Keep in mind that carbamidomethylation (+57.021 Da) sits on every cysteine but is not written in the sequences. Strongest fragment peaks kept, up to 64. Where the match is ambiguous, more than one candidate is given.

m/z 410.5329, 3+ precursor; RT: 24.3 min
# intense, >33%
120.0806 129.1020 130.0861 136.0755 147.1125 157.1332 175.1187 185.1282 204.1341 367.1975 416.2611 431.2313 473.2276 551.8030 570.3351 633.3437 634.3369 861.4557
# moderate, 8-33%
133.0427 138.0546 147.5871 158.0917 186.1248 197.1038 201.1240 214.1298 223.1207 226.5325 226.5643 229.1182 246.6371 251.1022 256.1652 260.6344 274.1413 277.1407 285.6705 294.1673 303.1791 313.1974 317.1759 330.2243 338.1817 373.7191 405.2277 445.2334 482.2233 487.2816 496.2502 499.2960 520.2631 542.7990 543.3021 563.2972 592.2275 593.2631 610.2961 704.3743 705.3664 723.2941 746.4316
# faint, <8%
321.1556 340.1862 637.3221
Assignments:
175.12 → y1
338.18 → y2
496.25 → y4
610.30 → y5
214.13 → b2
313.20 → b3
473.23 → b4
158.09 → y1-NH3
321.16 → y2-NH3
593.26 → y5-NH3
197.10 → b2-NH3
445.23 → a4
120.08 → F immonium
133.04 → C(cam) immonium
136.08 → Y immonium
Shortlist: {"GRVCFNSAYR": "very high"}
Mass error: -0.2 ppm; Matched intensity: 27%; Bond coverage: 7 of 9; Order not fixed by the main ion series: G1-R2, S7-A8
Probably mixed in: ALAM(ox)GALR, charge 2, m/z 409.73; its peaks: b2 185.13, b3 256.17, y4 416.26, y5 563.30, y6 634.34

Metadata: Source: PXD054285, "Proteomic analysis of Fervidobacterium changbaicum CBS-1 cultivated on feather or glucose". The sample derives from Fervidobacterium changbaicum. Sample details: strain: CBS-1; genome: CP026721. Protease: trypsin. Spectra were acquired on Orbitrap Exploris 480.